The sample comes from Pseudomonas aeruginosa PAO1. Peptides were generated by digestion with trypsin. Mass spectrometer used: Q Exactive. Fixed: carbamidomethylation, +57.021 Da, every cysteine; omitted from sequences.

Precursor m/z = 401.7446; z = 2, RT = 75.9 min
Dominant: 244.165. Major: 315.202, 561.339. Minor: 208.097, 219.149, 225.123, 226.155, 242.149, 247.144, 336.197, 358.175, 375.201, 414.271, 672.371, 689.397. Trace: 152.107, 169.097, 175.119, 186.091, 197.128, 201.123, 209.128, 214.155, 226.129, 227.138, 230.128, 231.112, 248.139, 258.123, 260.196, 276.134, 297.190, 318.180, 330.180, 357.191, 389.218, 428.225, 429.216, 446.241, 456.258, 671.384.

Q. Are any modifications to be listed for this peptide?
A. Negative.

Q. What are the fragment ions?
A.
- 244.165: y2
- 315.202: y3
- 414.271: y4
- 561.339: y5
- 689.397: y6
- 242.149: b2
- 389.218: b3
- 226.155: y2-H2O
- 227.138: y2-NH3
- 297.190: y3-H2O
- 672.371: y6-NH3
- 225.123: b2-NH3
- 214.155: a2
- 169.097: internal-AP
- 219.149: internal-FV-CO
- 247.144: internal-FV
- 248.139: internal-QF-CO
- 276.134: internal-QF
- 318.180: internal-FVA
- 375.201: internal-QFV
- 446.241: internal-QFVA
- 226.129: b2-NH3 13C

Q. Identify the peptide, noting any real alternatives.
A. LQFVAPK - 99%